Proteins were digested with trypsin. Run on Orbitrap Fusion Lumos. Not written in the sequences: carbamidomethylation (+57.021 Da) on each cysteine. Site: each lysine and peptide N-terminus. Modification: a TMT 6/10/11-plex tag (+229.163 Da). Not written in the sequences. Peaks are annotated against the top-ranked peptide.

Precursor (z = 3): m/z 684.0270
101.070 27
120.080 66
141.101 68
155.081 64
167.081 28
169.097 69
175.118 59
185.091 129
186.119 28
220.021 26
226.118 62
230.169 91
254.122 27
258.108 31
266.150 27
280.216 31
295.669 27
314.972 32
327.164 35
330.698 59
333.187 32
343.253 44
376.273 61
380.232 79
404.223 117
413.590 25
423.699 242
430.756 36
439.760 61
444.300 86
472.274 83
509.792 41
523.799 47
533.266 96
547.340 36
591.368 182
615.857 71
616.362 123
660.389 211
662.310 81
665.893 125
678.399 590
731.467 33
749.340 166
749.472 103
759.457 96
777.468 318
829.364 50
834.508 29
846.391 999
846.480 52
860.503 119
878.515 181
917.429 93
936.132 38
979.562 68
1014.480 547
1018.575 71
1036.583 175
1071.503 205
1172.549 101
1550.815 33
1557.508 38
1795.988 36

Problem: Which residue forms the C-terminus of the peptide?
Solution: The residue is arginine (R).

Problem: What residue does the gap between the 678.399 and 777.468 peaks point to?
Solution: The peaks are 99.069 apart, matching valine (V) with residue mass 99.068.

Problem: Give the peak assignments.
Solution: 120.080 (imm F) | 141.101 (internal-PA-CO) | 155.081 (internal-GP) | 167.081 (internal-PS-H2O) | 169.097 (internal-PA) | 175.118 (y1) | 185.091 (internal-PS) | 226.118 (internal-GPA) | 230.169 (tag ion) | 258.108 (internal-EAG) | 266.150 (internal-PAP) | 327.164 (internal-TGPA) | 333.187 (y3) | 343.253 (b1) | 404.223 (y4) | 423.699 (y8 2+) | 444.300 (b2) | 533.266 (y5) | 591.368 (b3) | 660.389 (b4-H2O) | 662.310 (y6) | 678.399 (b4) | 749.340 (y7) | 749.472 (a5) | 759.457 (b5-H2O) | 777.468 (b5) | 829.364 (y8-NH3) | 846.391 (y8) | 860.503 (b6-H2O) | 878.515 (b6) | 917.429 (y9) | 979.562 (b7) | 1014.480 (y10) | 1018.575 (b8-H2O) | 1036.583 (b8) | 1071.503 (y11) | 1172.549 (y12)

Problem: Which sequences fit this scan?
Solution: LTFSVTTGPAPSEEAGTR
Estimated probability: 99%